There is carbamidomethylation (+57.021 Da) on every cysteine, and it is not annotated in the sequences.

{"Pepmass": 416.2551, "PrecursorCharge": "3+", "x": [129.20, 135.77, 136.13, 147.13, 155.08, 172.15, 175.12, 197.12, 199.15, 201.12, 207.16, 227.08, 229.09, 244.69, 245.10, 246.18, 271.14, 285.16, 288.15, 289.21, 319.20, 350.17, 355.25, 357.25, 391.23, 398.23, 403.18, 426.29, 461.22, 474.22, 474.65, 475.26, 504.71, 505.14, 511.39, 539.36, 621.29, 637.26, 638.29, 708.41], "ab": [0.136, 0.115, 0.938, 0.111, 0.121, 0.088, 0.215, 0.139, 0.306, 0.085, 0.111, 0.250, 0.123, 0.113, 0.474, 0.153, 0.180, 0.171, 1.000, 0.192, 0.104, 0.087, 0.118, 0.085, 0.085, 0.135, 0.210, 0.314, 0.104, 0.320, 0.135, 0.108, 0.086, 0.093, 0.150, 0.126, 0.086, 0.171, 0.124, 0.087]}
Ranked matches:
#1 KILAIAYADIR (confidence 0.99)
Modifications: none
Explained intensity: 49%
Bond coverage: 8 of 10
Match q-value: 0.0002
Residues whose order the peaks leave open: K1-L3
Fragment ions:
mz,ion
175.12,y1
288.15,y2
403.18,y3
474.22,y4
637.26,y5
319.20,y5²⁺
708.41,y6
355.25,b3
426.29,b4
539.36,b5
271.14,y2-NH3
136.13,imm. Y

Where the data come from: The sample derives from Trichodesmium erythraeum IMS101. Sample details: strain: IMS101. The protease used was trypsin. The mass spectrometer used for acquisition was Orbitrap Fusion. Fragment m/z values are accurate only to about 0.5.